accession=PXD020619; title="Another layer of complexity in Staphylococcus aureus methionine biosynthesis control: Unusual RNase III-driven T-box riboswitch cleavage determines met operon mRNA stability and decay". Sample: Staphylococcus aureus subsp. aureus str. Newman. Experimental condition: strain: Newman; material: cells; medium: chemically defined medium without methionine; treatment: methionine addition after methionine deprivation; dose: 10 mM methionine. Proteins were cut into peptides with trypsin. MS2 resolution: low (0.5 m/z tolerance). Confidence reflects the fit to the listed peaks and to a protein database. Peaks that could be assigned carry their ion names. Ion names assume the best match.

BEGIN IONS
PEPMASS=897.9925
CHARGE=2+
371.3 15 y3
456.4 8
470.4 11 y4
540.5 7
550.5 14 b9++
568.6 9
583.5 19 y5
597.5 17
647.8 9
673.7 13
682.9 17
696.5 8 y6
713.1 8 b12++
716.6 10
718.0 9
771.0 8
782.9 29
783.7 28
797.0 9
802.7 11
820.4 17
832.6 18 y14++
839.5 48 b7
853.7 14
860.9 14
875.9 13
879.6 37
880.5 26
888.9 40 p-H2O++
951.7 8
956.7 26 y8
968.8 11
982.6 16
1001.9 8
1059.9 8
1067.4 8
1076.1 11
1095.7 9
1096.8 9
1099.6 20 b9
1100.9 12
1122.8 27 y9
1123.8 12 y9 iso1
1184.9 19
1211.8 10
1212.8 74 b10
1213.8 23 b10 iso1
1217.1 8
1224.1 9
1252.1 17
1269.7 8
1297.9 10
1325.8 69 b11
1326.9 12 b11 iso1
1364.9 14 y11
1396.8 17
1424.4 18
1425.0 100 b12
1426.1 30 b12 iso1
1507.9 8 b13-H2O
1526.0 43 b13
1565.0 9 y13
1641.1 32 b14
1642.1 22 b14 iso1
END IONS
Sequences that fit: {"MVAELER(+10.01)PYILVTDK(+8.01)": 0.99}
Formula: C68[13C]12H133N13[15N]6O24S; Monoisotopic mass: 1793.9716 Da; Precursor error: -0.7 ppm; Matched intensity: 57%; Cleavages seen: 11 of 14; Protein's organism: Staphylococcus aureus; Neutral mass: 1793.970 Da; Order taken from the database: A3-E4, L5-E6, P8-Y9